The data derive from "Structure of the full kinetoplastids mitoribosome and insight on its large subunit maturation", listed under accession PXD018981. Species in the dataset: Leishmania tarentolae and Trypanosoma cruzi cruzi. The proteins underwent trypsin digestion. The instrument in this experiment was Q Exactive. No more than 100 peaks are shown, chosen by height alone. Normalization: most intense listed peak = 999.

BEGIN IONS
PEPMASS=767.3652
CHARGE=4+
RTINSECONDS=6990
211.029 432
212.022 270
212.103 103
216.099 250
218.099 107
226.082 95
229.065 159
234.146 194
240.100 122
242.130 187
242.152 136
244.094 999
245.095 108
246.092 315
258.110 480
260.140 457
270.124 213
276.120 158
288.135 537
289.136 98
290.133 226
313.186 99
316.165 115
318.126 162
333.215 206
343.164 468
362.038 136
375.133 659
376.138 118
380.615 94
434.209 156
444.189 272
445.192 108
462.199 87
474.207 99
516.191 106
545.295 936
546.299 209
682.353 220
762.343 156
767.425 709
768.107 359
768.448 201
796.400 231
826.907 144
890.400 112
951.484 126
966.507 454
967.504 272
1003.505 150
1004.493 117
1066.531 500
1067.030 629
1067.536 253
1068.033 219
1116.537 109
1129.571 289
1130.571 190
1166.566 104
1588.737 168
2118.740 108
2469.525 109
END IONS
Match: SSTWMNEVPETRYDQLYGINHPDVSK
Posterior probability: 90%
PTMs: none | Cleavages seen: 10 of 25 | Precursor neutral mass: 3065.432 Da | Residues the ladder does not order: S1-T3, M5-V8, P9-L16, G18-I19, P22-D23, S25-K26
Fragment annotation: 234.146: y2, 258.110: b3-H2O, 276.120: b3, 333.215: y3, 343.164: NEV internal, 375.133: MNE internal, 376.138: MNE internal 13C, 434.209: a4, 444.189: b4-H2O, 445.192: b4-H2O 13C, 462.199: b4, 474.207: MNEV internal, 545.295: y5, 546.299: y5 13C, 682.353: y6, 762.343: PETRYD internal, 796.400: y7, 966.507: y9, 967.504: y9 13C, 1066.531: y18^2, 1067.030: y18^2 13C, 1067.536: y18^2 13C2, 1068.033: y18^2 13C3, 1129.571: y10, 1130.571: y10 13C